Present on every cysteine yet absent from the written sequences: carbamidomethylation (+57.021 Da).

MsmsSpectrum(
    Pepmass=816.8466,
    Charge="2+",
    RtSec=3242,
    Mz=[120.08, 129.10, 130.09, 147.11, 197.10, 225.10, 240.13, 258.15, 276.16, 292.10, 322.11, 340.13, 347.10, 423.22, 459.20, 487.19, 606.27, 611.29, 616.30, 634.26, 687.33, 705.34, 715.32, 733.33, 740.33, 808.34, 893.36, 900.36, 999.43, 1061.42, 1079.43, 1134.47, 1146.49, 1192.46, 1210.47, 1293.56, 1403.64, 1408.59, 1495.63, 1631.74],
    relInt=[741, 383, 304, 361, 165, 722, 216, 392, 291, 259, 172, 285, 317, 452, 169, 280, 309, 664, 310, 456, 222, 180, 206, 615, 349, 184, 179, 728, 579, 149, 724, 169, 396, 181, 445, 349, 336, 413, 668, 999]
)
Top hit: HSDFFVCEGMFEK
How sure: 0.99
Modified residues: only the fixed ones
Molecular formula: C73H101N17O22S2
Precursor mass error: +2.3 ppm
Bond coverage: 12 of 12
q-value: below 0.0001
Precursor neutral mass: 1631.679 Da
Order not shown by the fragments: none
Peak identities:
y_1 147.11
y_2 276.16
y_3 423.22
y_5 611.29
y_6 740.33
y_7 900.36
y_8 999.43
y_9 1146.49
y_10 1293.56
y_11 1408.59
y_12 1495.63
b_2 225.10
b_3 340.13
b_4 487.19
b_5 634.26
b_6 733.33
b_7 893.36
b_9 1079.43
b_10 1210.47
y_1-H2O 129.10
y_1-NH3 130.09
y_2-H2O 258.15
b_3-H2O 322.11
b_6-H2O 715.32
b_9-H2O 1061.42
b_10-H2O 1192.46
a_2 197.10
a_4 459.20
a_5 606.27
a_6 705.34
precursor-NH3²⁺ 808.34
internal-CEG 347.10
F immonium 120.08

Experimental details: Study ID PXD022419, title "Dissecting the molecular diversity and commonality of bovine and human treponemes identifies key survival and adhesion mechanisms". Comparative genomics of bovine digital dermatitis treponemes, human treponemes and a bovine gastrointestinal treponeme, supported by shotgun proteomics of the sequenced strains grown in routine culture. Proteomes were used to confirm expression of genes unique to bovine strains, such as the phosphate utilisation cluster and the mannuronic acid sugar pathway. Sample conditions: organism: Treponema phagedenis; material: cell pellet. The protease used was trypsin. The mass spectrometer was Q Exactive.